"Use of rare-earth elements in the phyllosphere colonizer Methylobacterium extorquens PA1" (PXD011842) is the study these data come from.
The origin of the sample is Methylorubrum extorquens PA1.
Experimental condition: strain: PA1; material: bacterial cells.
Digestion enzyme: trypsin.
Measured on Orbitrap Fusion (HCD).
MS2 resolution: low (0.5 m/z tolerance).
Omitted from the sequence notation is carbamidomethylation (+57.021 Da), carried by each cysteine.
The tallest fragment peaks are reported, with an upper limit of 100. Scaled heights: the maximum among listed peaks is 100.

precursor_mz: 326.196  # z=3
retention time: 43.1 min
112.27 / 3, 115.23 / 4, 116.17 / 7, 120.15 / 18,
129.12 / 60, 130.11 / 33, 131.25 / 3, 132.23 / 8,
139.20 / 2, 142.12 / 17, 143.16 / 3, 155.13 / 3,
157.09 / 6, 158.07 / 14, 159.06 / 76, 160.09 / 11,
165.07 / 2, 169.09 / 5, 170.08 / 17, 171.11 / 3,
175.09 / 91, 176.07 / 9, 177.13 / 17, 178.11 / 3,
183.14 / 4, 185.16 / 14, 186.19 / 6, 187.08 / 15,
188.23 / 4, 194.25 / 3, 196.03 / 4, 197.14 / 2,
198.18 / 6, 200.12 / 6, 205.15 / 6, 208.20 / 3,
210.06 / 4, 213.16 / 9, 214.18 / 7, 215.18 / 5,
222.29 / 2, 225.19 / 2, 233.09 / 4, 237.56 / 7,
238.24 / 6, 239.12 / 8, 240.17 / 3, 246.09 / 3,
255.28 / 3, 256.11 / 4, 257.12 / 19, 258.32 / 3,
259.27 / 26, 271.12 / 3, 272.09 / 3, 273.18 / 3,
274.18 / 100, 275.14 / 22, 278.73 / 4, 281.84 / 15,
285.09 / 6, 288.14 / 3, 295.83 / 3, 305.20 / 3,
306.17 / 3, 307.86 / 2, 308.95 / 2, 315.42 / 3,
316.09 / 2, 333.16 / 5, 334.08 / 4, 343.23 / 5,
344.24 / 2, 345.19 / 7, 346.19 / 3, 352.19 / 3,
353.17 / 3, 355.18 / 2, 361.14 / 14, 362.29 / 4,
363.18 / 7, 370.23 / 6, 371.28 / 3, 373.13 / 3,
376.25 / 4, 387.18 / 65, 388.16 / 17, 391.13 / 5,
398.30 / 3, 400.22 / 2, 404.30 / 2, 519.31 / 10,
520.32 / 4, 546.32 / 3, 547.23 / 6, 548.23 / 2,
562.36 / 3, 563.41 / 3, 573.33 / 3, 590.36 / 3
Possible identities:
#1 AKGFWIVR (0.99)
Modifications: none
Calculated monoisotopic mass: 975.5654 Da
Bonds covered: 6 of 7
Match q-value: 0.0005
Neutral mass: 975.566 Da
Order taken from the database: A1-K2
Matched peaks: y1 at 175.09, y2 at 274.18, y3 at 387.18, y5^2 at 361.14, b2 at 200.12, b3 at 257.12, b3^2 at 129.12, b4 at 404.30, b5 at 590.36, y1-NH3 at 158.07, b3-H2O at 239.12, imm(F) at 120.15, imm(W) at 159.06, y3 iso1 at 388.16